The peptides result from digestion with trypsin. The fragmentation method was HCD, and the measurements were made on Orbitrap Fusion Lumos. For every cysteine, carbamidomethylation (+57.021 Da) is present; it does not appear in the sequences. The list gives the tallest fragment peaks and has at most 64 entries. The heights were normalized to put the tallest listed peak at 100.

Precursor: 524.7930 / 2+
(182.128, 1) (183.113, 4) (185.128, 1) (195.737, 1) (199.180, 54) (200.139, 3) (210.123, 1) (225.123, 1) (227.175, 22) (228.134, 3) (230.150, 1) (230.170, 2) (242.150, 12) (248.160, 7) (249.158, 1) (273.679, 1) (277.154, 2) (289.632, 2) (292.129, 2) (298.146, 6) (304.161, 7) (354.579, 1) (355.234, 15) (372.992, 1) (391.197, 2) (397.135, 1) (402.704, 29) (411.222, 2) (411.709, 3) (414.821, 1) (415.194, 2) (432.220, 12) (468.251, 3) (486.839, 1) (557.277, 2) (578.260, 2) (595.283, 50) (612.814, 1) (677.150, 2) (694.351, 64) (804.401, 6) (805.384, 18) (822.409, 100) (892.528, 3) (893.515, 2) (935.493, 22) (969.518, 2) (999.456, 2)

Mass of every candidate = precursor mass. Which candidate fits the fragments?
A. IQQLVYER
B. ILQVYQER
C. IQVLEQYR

(B)
Looking at matched b and y ions, we get 4 for A, 11 for B and 5 for C.

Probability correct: 99%
Labelled peaks: {"y2": 304.161, "y3": 432.220, "y4": 595.283, "y4^2": 298.146, "y5": 694.351, "y6": 822.409, "y6^2": 411.709, "y7": 935.493, "y7^2": 468.251, "b2": 227.175, "b3": 355.234, "y3-17": 415.194, "y4-17": 578.260, "y4-17^2": 289.632, "y6-18": 804.401, "y6-17": 805.384, "y6-18^2": 402.704, "a2": 199.180, "int. QV-28": 200.139, "int. QV": 228.134, "int. LQ": 242.150, "int. YQ": 292.129, "int. QVY": 391.197}